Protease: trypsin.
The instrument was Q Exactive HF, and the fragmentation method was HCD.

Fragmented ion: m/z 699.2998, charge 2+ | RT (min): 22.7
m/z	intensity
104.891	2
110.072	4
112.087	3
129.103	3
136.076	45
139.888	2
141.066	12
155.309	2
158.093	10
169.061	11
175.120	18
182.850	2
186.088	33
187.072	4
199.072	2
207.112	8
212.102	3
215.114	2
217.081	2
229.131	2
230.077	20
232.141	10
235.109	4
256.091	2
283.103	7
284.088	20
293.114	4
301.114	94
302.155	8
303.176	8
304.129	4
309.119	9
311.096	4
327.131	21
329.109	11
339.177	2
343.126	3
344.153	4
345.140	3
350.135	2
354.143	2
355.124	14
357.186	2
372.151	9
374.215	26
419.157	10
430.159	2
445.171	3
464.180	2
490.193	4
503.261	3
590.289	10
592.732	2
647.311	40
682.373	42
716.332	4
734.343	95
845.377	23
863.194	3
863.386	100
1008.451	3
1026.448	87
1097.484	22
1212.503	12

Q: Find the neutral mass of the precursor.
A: 1396.585 Da, found by subtracting 1.00728 from the m/z and multiplying the difference by 2.

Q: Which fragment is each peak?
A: 112.087 R-17 immonium | 136.076 Y immonium | 158.093 a2 | 169.061 b2-17 | 175.120 y1 | 186.088 b2 | 187.072 int DA | 199.072 int ES-18 | 207.112 int AY-28 | 215.114 y2-17 | 217.081 int ES | 230.077 int ND | 232.141 y2 | 235.109 int AY | 283.103 b3-18 | 284.088 b3-17 | 293.114 int YE | 301.114 b3 | 303.176 y3 | 345.140 int GSEA | 350.135 int DAY | 354.143 b4-18 | 355.124 b4-17 | 357.186 y4-17 | 372.151 b4 | 374.215 y4 | 464.180 int NDAY | 503.261 y5 | 590.289 y6 | 647.311 y7 | 716.332 y8-18 | 734.343 y8 | 845.377 y9-18 | 863.386 y9 | 1026.448 y10 | 1097.484 y11 | 1212.503 y12

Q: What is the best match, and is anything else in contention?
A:
#1 ANDAYESGSEAAGR [very high]

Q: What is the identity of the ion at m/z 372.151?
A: Peak at m/z 372.151, assigned b4: the first 4 residues (ANDA), charge 1+.